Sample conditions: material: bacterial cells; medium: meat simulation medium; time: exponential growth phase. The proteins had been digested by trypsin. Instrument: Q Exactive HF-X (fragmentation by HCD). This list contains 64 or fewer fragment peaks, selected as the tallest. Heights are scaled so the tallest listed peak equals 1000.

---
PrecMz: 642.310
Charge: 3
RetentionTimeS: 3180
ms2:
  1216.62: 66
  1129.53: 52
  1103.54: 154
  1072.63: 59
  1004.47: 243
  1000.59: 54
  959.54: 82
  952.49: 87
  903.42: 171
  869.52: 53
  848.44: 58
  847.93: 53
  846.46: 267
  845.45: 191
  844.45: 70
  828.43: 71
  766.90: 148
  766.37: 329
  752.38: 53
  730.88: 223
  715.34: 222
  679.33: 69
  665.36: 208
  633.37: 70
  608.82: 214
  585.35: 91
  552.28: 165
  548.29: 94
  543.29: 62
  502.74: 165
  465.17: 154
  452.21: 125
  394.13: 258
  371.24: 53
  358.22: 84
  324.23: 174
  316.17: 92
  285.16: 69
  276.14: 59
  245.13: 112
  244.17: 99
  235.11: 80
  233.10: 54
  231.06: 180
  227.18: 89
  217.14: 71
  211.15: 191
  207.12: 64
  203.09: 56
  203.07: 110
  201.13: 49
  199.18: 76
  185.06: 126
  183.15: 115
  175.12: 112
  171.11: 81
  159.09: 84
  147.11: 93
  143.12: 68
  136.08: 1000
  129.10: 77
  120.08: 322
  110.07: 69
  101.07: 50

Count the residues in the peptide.
A total of 17 residues.

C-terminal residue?
R, that is, arginine.

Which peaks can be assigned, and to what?
ion	m/z
imm(Q)	101.07
imm(H)	110.07
imm(Y)	136.08
y1+	175.12
int(II-CO)	199.18
int(VT)	201.13
a2+	203.07
int(AM)	203.09
int(YA-CO)	207.12
int(MI-CO)	217.14
int(II)	227.18
b2+	231.06
int(YA)	235.11
int(MI)	245.13
int(AMI)	316.17
int(MII)	358.22
b3+	394.13
y8++	452.21
b4+	465.17
y9++	502.74
y5+	548.29
y10++	552.28
y11++	608.82
y12++	665.36
y6+	679.33
y13++	730.88
y15++	847.93
y8+	903.42
y9+	1004.47
y10+	1103.54
y11+	1216.62

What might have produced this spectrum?
DDYAMIIVTHSMSQASR
Assignment confidence: almost certain

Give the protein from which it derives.
Phosphate transport ATP-binding protein PstB (TC 3.A.1.7.1) (C122C_0464, A0ABM9V2G9, Leuconostoc gasicomitatum), residues 200 to 216; number of other genes with the same peptide: 2.

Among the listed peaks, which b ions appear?
b2, b3 and b4.

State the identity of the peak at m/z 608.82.
The ion y11++ accounts for m/z 608.82: the last 11 residues (IVTHSMSQASR), charge 2+.